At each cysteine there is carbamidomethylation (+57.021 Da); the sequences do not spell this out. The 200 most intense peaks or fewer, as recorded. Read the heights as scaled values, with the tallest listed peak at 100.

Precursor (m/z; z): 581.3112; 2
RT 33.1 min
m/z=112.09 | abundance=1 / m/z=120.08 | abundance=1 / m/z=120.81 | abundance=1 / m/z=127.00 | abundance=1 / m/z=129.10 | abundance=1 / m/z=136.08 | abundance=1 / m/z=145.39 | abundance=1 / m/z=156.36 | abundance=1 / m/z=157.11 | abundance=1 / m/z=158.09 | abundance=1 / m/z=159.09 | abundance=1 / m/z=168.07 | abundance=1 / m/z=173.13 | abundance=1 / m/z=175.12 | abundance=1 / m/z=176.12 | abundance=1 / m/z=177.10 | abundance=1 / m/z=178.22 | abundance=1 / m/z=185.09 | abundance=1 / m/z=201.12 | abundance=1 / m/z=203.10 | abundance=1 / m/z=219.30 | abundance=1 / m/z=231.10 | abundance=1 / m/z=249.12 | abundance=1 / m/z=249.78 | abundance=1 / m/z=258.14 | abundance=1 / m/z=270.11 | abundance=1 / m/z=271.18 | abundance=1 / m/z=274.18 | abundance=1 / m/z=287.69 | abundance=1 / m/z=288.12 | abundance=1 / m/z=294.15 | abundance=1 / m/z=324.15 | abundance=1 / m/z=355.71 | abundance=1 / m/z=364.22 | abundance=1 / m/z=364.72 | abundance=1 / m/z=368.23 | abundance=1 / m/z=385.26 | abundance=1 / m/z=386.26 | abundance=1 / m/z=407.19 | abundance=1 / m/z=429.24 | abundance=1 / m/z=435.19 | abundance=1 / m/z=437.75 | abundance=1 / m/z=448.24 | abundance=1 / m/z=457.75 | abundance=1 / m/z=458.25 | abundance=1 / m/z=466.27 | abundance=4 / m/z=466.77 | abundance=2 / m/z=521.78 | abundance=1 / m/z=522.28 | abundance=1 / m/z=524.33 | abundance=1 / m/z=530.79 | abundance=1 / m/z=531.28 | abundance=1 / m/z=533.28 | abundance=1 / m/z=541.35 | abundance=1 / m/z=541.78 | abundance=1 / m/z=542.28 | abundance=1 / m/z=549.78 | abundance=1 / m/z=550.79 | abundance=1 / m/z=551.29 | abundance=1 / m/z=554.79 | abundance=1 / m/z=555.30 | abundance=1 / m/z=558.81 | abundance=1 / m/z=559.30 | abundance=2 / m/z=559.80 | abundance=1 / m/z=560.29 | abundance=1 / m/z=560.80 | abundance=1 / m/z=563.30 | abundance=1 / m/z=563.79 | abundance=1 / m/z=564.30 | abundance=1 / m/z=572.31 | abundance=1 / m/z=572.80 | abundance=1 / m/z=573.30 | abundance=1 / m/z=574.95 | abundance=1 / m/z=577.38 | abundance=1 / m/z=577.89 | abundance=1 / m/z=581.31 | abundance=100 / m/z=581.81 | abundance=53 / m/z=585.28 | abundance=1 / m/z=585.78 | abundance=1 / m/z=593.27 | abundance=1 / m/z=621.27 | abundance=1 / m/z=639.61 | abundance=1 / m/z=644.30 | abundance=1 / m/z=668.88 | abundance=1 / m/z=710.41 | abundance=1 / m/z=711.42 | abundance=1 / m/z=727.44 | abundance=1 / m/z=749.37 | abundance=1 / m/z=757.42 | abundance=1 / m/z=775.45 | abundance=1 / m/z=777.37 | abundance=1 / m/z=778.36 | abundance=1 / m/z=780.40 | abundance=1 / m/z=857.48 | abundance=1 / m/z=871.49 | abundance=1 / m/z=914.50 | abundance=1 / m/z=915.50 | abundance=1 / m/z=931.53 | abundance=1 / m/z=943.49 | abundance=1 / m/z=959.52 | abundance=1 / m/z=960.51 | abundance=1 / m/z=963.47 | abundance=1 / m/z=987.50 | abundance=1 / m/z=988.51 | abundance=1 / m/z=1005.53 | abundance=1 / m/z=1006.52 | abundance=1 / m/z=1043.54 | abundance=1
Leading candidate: TEGFWRPLR
How sure: 99%
Mods: none
Formula: C54H80N16O13
Calculated monoisotopic mass: 1160.6091 Da
Error: -1.1 ppm
Matched intensity: 96%
Neutral mass: 1160.608 Da
Peak annotations:
- 112.09: immonium R-NH3
- 120.08: immonium F
- 157.11: y1-H2O
- 158.09: y1-NH3
- 159.09: immonium W
- 175.12: y1
- 176.12: y1 M+1
- 203.10: a2
- 231.10: b2
- 270.11: b3-H2O
- 271.18: y4++
- 288.12: b3
- 355.71: y5-NH3++
- 364.22: y5++
- 368.23: y3-NH3
- 385.26: y3
- 386.26: y3 M+1
- 407.19: a4
- 429.24: y6-NH3++
- 435.19: b4
- 437.75: y6++
- 457.75: y7-NH3++
- 458.25: y7-NH3++ M+1
- 466.27: y7++
- 466.77: y7++ M+1
- 521.78: y8-H2O++
- 522.28: y8-NH3++
- 524.33: y4-NH3
- 530.79: y8++
- 541.35: y4
- 572.31: prec-H2O++
- 572.80: prec-NH3++
- 573.30: prec-NH3++ M+1
- 581.31: prec++
- 581.81: prec++ M+1
- 593.27: a5
- 621.27: b5
- 710.41: y5-NH3
- 727.44: y5
- 749.37: a6
- 777.37: b6
- 857.48: y6-NH3
- 914.50: y7-NH3
- 915.50: y7-NH3 M+1
- 931.53: y7
- 959.52: a8
- 960.51: a8 M+1
- 987.50: b8
- 988.51: b8 M+1
- 1043.54: y8-NH3

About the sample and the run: Experimental condition: run type: standard. Frag. method: HCD. The sample consists of synthetic peptides.